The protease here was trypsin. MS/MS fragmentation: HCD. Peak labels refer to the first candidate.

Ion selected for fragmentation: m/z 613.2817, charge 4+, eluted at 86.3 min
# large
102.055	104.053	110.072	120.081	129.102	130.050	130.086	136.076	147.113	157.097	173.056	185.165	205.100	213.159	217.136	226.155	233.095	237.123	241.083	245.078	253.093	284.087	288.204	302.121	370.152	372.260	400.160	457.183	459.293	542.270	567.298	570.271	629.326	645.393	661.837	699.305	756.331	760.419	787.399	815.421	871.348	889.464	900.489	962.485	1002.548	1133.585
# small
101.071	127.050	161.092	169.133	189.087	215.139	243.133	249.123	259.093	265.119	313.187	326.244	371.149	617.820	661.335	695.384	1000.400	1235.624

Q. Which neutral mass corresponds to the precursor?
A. 2449.098 Da, found by subtracting 1.00728 from the m/z and multiplying the difference by 4.

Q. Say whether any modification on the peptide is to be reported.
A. Nope.

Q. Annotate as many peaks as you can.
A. 102.055: imm(E); 104.053: imm(M); 110.072: imm(H); 120.081: imm(F); 127.050: b2++; 129.102: y1-H2O+; 130.086: y1-NH3+; 147.113: y1+; 161.092: int ST-CO; 173.056: int GD; 189.087: int ST; 205.100: int TM-CO; 215.139: int LE-CO; 226.155: int PK; 233.095: int TM; 241.083: int EE-H2O; 243.133: int LE; 245.078: int DE; 253.093: b2+; 259.093: int EE; 313.187: int SPK; 372.260: y3+; 400.160: b3+; 457.183: b4+; 459.293: y4+; 542.270: a5+; 567.298: y10++; 570.271: b5+; 617.820: y11++; 645.393: y6+; 661.335: y12++; 699.305: b6+; 756.331: b7+; 760.419: y7+; 871.348: b8+; 889.464: y8+; 1000.400: b9+; 1002.548: y9+; 1133.585: y10+

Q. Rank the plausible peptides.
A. DHFGLEGDEESTMLEDSVSPKK (prob. 0.99)

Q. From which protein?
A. Talin-1 (TLN1, Q9Y490, Homo sapiens), residues 407 to 428 (not unique: other genes encoding it, 1).

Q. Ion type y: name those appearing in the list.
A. y1, y3, y4, y6, y7, y8, y9, y10, y11 and y12.